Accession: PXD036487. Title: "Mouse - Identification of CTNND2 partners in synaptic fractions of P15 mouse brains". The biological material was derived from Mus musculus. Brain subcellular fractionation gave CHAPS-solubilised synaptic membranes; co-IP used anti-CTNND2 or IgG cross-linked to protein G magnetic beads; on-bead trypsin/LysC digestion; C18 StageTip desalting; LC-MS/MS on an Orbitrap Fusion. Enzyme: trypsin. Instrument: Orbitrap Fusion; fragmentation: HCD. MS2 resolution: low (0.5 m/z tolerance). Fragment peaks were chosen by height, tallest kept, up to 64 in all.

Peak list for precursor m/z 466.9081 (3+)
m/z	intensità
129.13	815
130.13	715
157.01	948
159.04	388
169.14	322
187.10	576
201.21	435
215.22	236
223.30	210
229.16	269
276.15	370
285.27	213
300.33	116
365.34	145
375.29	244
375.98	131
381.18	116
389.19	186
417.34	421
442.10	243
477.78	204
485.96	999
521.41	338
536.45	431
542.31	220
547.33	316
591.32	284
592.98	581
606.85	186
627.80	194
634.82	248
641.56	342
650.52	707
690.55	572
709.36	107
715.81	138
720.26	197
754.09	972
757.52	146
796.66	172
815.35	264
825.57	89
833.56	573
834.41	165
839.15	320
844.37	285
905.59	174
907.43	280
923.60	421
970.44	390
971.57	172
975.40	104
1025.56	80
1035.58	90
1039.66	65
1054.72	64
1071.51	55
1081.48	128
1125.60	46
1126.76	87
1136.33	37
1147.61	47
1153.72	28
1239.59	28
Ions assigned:
276.15,y(2)
375.29,y(3)
591.32,y(5)
720.26,y(6)
833.56,y(7)
417.34,y(7)²⁺
970.44,y(8)
485.96,y(8)²⁺
1071.51,y(9)
536.45,y(9)²⁺
592.98,y(10)²⁺
650.52,y(11)²⁺
215.22,b(2)
129.13,y(1)-H2O
187.10,a(2)
300.33,a(3)
834.41,y(7) M+1
971.57,y(8) M+1
Peptide candidates: {"VDLTHLESEVEK": "very high, 99%"}
PTMs: none; Mass error: -1.0 ppm; Explained intensity: 40%; Cleavages seen: 9 of 11; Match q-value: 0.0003; Precursor neutral mass: 1397.702 Da